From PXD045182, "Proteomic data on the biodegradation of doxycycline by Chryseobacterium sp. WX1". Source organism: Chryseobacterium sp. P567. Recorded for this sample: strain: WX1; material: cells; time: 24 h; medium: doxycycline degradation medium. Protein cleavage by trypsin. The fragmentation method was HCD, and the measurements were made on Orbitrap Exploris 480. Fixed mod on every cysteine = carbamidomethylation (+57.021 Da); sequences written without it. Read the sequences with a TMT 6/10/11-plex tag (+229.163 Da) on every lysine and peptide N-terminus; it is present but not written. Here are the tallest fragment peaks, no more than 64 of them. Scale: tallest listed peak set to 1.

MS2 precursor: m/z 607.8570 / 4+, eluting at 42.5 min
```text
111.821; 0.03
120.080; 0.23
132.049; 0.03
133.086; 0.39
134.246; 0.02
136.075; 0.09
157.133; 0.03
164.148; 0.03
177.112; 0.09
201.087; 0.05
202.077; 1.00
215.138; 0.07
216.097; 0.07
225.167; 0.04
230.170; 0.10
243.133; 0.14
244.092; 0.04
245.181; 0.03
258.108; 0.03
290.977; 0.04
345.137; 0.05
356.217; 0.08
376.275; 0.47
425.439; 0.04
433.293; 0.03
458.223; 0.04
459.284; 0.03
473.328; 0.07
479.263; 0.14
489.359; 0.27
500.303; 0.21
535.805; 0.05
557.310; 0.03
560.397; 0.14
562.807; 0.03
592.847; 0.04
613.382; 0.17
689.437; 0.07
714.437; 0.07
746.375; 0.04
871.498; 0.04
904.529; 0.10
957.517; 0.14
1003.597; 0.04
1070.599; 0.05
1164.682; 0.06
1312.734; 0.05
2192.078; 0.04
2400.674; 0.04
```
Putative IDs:
- QAAITNEILEIVSGAEALK 99%
Mods: only the fixed ones; Formula: C102[13C]8H188N24[15N]2O34; Monoisotopic mass: 2427.3990 Da; Precursor error: -0.1 ppm; Matched intensity: 42%; Cleavages seen: 12 of 18; Precursor neutral mass: 2427.399 Da; Residues the ladder does not order: Q1-A3, N6-E7, L9-E10, S13-A15
Fragment annotation:
  376.275 y1
  489.359 y2
  500.303 b3
  613.382 b4
  957.517 b7
  560.397 y3
  230.170 whole tag
  904.529 y7
  356.217 internal EIL
  216.097 internal SGA
  689.437 y4
  714.437 b5
  345.137 internal TNE
  1070.599 b8
  1312.734 b10
  1003.597 y8
  458.223 internal ITNE
  245.181 y2²⁺
  258.108 internal GAE